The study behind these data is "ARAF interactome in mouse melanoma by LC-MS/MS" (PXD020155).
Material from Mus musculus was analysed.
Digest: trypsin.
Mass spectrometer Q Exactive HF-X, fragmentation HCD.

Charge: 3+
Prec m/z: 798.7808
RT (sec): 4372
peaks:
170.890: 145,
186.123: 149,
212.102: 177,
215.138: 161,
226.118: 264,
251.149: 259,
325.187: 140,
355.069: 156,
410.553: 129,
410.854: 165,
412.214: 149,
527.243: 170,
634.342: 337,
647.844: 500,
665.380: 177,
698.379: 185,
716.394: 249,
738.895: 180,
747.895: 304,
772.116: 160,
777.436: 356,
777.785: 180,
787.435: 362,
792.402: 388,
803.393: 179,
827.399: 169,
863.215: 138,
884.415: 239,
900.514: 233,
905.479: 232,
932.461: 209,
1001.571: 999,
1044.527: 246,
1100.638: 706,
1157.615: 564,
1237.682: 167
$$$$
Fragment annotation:
716.39: y7
787.44: y8
900.51: y9
1001.57: y10
1100.64: y11
1237.68: y12
1044.53: b9
1157.62: b10
647.84: b11(2+)
747.90: b13(2+)
186.12: y3-18(2+)
698.38: y7-18
738.90: b13-18(2+)
777.44: parent-64(3+)
215.14: int TI
251.15: int LH
Rank 1: SLM[+15.9949]NRAELLLHVTIAAQAGLTR (90%)
Modifications: oxidation on M3
Chemical formula: C103H180N32O31S
Theoretical neutral mass: 2393.3213 Da
Error: -0.3 ppm
Share of listed intensity explained: 59%
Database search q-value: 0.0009
Organism: Mus musculus